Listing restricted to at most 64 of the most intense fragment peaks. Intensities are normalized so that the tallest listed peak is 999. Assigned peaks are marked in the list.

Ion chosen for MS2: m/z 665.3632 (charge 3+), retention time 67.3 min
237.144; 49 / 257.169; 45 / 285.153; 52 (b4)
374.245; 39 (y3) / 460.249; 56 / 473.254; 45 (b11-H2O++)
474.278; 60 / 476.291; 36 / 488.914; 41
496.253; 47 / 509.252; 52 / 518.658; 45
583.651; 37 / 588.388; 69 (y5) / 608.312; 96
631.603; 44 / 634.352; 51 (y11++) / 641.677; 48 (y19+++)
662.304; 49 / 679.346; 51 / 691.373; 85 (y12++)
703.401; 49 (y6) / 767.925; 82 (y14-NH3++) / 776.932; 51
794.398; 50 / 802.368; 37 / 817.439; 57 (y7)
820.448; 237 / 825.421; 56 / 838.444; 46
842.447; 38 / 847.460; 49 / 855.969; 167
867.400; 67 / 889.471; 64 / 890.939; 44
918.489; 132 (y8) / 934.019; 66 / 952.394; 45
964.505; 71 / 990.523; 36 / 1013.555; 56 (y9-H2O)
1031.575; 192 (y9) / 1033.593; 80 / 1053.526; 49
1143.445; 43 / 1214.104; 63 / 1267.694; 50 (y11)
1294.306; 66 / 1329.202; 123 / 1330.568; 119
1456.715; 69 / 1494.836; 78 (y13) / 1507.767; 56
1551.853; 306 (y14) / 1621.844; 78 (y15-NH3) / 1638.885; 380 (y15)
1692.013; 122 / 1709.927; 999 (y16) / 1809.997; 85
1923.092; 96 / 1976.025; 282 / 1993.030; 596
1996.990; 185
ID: AGGVASGLNHVLTNDLTAKR (confidence 0.99)
Molecular formula: C84H144N28O28
Theoretical neutral mass: 1993.0705 Da
Mass error: -1.4 ppm
Intensity explained: 42%
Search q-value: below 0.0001
Source protein: Scinderin (SCIN, Q9Y6U3)
Organism: Homo sapiens
Measured neutral mass: 1993.068 Da
Stretches of unproven order: G2-V4, H10-V11, L16-T17, A18-R20

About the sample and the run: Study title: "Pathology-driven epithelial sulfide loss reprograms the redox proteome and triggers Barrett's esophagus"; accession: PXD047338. The analysed material came from Homo sapiens. Conditions of this sample: material: esophageal biopsy. enzyme=trypsin. Acquisition instrument: timsTOF Pro 2.